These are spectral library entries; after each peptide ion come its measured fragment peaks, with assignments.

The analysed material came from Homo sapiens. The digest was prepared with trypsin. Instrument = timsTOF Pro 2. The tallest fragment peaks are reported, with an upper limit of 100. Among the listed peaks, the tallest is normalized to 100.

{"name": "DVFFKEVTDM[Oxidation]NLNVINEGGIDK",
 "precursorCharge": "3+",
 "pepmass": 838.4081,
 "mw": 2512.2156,
 "peak_list": [[299.837, 3], [362.171, 7, "b3"], [375.226, 4, "y3"], [469.221, 3], [471.224, 4], [489.261, 6, "y5"], [563.250, 4], [567.232, 6], [569.272, 7], [578.288, 5], [591.242, 3], [600.264, 3], [614.783, 4, "b10²⁺"], [615.316, 5], [617.311, 6], [638.339, 3], [643.352, 5, "y12²⁺"], [660.339, 5], [676.324, 7], [698.368, 4], [705.837, 5], [706.282, 6], [714.358, 8], [720.363, 5], [725.706, 4], [729.340, 6], [732.350, 47, "y7"], [755.349, 7], [756.403, 6], [767.376, 4], [777.365, 6], [785.863, 6], [806.325, 10], [825.390, 11], [828.056, 9], [834.919, 11], [845.433, 82, "y8"], [855.421, 14], [865.444, 16, "b7"], [891.937, 3], [927.501, 3], [929.486, 3], [933.387, 3], [944.510, 31, "y9"], [944.586, 5], [945.502, 4], [956.481, 11], [963.466, 3], [966.488, 12, "b8"], [972.473, 3], [991.507, 3], [1003.003, 6, "y18²⁺"], [1029.546, 3], [1039.804, 3], [1041.554, 4], [1044.546, 3], [1049.309, 3], [1058.548, 71, "y10"], [1058.986, 3], [1066.506, 4], [1068.451, 4], [1069.524, 12], [1074.872, 4], [1081.519, 4, "b9"], [1097.078, 9], [1119.000, 3], [1128.505, 5], [1142.462, 4], [1143.066, 3], [1154.591, 6, "y11-NH3"], [1171.613, 9, "y11"], [1171.809, 3], [1177.555, 5], [1218.333, 3], [1228.552, 6, "b10"], [1285.656, 4, "y12"], [1310.172, 3], [1325.611, 7], [1342.587, 35, "b11"], [1344.620, 3], [1345.596, 5], [1351.992, 3], [1428.711, 5], [1455.669, 39, "b12"], [1552.719, 8, "b13-NH3"], [1569.760, 19], [1635.769, 17], [1669.789, 56], [1863.868, 5], [1892.787, 11], [2091.057, 4], [2194.151, 9], [2281.105, 7, "y20-H2O"], [2299.129, 22, "y20"], [2496.200, 27], [2512.303, 100], [2516.181, 46], [2860.410, 9], [3046.613, 7], [3499.615, 6]]}
Estimated confidence: very strong